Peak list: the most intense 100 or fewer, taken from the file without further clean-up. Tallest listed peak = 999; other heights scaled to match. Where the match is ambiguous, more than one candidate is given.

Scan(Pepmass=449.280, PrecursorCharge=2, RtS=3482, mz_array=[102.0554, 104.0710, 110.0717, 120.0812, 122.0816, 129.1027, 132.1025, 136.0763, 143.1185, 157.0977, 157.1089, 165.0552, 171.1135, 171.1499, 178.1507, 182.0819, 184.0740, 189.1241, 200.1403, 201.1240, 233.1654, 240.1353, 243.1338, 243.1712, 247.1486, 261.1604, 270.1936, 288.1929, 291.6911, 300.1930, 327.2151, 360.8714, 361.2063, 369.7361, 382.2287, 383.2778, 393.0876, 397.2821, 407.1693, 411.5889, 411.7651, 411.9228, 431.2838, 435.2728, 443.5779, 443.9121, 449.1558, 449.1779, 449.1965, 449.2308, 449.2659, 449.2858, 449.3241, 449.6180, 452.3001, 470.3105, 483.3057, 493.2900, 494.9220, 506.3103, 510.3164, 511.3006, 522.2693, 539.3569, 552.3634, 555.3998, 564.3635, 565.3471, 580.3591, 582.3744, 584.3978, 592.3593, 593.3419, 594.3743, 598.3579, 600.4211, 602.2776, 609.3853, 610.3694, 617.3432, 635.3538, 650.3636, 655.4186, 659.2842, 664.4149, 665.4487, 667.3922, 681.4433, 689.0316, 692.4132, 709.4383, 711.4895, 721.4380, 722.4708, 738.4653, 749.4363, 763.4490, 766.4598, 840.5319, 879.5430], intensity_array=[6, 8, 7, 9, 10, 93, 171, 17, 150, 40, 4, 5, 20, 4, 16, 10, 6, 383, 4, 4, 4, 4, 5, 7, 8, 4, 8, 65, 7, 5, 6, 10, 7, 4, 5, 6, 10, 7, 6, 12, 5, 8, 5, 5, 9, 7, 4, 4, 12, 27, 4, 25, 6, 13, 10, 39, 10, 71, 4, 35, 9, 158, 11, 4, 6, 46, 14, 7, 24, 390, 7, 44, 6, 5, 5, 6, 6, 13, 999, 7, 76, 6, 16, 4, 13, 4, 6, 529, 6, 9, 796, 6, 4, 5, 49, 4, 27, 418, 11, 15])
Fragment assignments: [(132.1025, "y1"), (189.1241, "y2"), (288.1929, "y3"), (270.1936, "b2"), (327.2151, "b3"), (511.3006, "b5"), (610.3694, "b6"), (709.4383, "b7"), (766.4598, "b8"), (171.1135, "y2-18"), (493.2900, "b5-18"), (247.1486, "b5-18^2"), (592.3593, "b6-18"), (593.3419, "b6-17"), (692.4132, "b7-17"), (749.4363, "b8-17"), (483.3057, "a5"), (582.3744, "a6"), (681.4433, "a7"), (738.4653, "a8"), (129.1027, "internal VG-28"), (157.0977, "internal VG")]
ID: RLGPSVVGL (confidence 99%)
Molecular formula: C40H72N12O11
Matched intensity: 82%
Taxon: Homo sapiens

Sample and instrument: Species of origin: Homo sapiens. Conditions of this sample: strain: HCT116; material: colon cancer cells. Take into account that no protease digestion was applied to these peptides. Instrument used: Orbitrap Fusion Lumos.